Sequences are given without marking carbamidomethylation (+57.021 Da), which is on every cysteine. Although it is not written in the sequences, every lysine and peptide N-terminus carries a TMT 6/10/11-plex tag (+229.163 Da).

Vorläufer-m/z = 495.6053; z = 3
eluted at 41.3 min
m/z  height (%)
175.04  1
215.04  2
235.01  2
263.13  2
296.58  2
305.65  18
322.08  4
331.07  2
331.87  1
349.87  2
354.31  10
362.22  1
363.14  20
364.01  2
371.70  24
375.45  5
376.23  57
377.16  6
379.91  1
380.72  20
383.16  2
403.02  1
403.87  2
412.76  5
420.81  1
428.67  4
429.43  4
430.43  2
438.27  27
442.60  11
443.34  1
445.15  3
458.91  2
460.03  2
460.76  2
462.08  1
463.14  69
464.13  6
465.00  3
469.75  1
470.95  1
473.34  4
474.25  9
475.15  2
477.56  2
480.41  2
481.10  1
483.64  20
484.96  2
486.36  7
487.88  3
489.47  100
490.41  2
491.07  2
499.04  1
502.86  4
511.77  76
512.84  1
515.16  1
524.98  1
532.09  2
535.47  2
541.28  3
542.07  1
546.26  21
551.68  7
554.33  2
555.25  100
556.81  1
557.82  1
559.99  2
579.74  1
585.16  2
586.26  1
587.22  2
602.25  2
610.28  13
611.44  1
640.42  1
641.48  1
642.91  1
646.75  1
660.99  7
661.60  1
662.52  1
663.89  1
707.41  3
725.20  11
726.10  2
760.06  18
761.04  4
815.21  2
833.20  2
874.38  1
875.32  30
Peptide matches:
* ENSTVDFSK (prob. 99%)
Molecular formula: C59[13C]8H107N13[15N]2O22 | Calculated monoisotopic mass: 1483.7924 Da | Precursor mass error: +1.1 ppm | Intensity explained: 79% | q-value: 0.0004
Peaks accounted for:
- y3++, 305.65
- b4-H2O++, 322.08
- y4-H2O++, 354.31
- y4++, 363.14
- b5-H2O++, 371.70
- y1+, 376.23
- y1+ 13C, 377.16
- b5++, 380.72
- y5++, 412.76
- b6++, 438.27
- y2+, 463.14
- y2+ 13C, 464.13
- precursor-H2O+++, 489.47
- b7++, 511.77
- b8-H2O++, 546.26
- b8++, 555.25
- y3+, 610.28
- y3+ 13C, 611.44
- b4+, 660.99
- y4+, 725.20
- y4+ 13C, 726.10
- b5+, 760.06
- b5+ 13C, 761.04
- b6+, 875.32

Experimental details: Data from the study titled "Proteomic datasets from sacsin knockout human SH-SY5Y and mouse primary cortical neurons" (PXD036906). The sample was prepared from Mus musculus. The protein sample was treated with trypsin for digestion. Ions fragmented via CID. The fragment scans are low resolution (about ±0.5 m/z).